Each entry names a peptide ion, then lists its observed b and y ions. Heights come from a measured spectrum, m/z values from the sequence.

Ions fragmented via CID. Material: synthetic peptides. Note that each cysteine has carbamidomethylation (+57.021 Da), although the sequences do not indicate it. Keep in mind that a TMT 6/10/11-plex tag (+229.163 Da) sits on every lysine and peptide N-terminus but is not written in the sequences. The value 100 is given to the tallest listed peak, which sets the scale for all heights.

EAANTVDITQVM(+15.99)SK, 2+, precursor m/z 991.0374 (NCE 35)
(376.276 11%) = y1
(430.250 11%) = b2
(463.308 11%) = y2
(501.287 11%) = b3
(610.343 11%) = y3
(615.330 22%) = b4
(716.378 22%) = b5
(815.446 22%) = b6
(837.470 11%) = y5
(930.473 100%) = b7
(938.518 33%) = y6
(1043.557 22%) = b8
(1051.602 33%) = y7
(1144.605 11%) = b9
(1166.629 22%) = y8
(1371.732 22%) = b11

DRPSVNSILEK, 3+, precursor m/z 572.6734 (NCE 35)
(188.642 1%) = y1++
(251.153 4%) = b2++
(309.705 2%) = y3++
(343.195 4%) = b4++
(345.197 15%) = b1
(376.276 51%) = y1
(392.729 2%) = b5++
(409.763 1%) = y5++
(449.751 26%) = b6++
(493.267 69%) = b7++
(501.298 7%) = b2
(505.318 74%) = y2
(516.319 1%) = y7++
(549.809 68%) = b8++
(559.835 2%) = y8++
(598.351 3%) = b3
(606.351 46%) = b9++
(608.361 2%) = y9++
(618.402 100%) = y3
(670.872 46%) = b10++
(685.383 2%) = b4
(686.411 26%) = y10++
(731.486 19%) = y4
(784.451 4%) = b5
(818.518 11%) = y5
(898.494 4%) = b6
(932.561 4%) = y6
(985.526 8%) = b7
(1031.630 1%) = y7
(1098.610 7%) = b8
(1211.695 2%) = b9
(1215.715 4%) = y9
(1340.737 2%) = b10

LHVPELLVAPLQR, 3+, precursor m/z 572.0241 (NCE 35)
(257.161 4%) = y4++
(290.194 1%) = b3++
(338.721 1%) = b4++
(343.254 2%) = b1
(403.242 18%) = b5++
(459.784 67%) = b6++
(480.313 16%) = b2
(513.314 60%) = y4
(516.326 100%) = b7++
(579.382 35%) = b3
(584.352 63%) = y5
(601.379 56%) = b9++
(617.880 4%) = y11++
(683.420 64%) = y6
(770.477 1%) = b12++
(796.504 19%) = y7
(805.477 3%) = b5
(909.588 7%) = y8
(918.561 4%) = b6
(1031.645 2%) = b7
(1135.683 1%) = y10

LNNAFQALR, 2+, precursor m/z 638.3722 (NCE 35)
(288.203 3%) = y2
(343.254 45%) = b1
(359.240 10%) = y3
(457.297 23%) = b2
(487.299 12%) = y4
(571.340 50%) = b3
(634.367 6%) = y5
(642.377 48%) = b4
(705.404 27%) = y6
(789.446 55%) = b5
(819.447 25%) = y7
(917.504 53%) = b6
(933.490 100%) = y8
(988.541 77%) = b7
(1101.625 79%) = b8